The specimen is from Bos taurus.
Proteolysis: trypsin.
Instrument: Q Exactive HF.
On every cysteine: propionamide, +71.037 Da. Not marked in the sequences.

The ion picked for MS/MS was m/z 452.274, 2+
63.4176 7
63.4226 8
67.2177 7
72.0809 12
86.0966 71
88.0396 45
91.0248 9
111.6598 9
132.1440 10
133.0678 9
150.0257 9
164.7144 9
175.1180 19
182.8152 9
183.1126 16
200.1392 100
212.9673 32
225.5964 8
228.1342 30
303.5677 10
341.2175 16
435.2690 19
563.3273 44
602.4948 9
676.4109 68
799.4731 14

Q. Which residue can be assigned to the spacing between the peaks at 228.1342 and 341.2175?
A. Gap: 113.0833 | Match: leucine or isoleucine (L/I) | Residue mass: 113.0841

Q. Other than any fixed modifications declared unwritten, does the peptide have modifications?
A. The answer is no.

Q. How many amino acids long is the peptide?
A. Its length is 7 residues.

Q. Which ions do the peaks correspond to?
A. 86.0966 immonium L/I, 175.1180 y1, 200.1392 a2, 228.1342 b2, 341.2175 b3, 435.2690 y3, 563.3273 y4, 676.4109 y5

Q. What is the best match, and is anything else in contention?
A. NLLQFLR (highly likely, 85%)

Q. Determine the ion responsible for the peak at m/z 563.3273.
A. That peak, m/z 563.3273, is y4: the last 4 residues (QFLR), charge 1+.

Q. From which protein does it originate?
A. 5'-deoxynucleotidase HDDC2 (HDDC2, Q0P565), residues 17 to 23 (shared; other genes: 1).

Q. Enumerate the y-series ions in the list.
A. y1, y3, y4 and y5.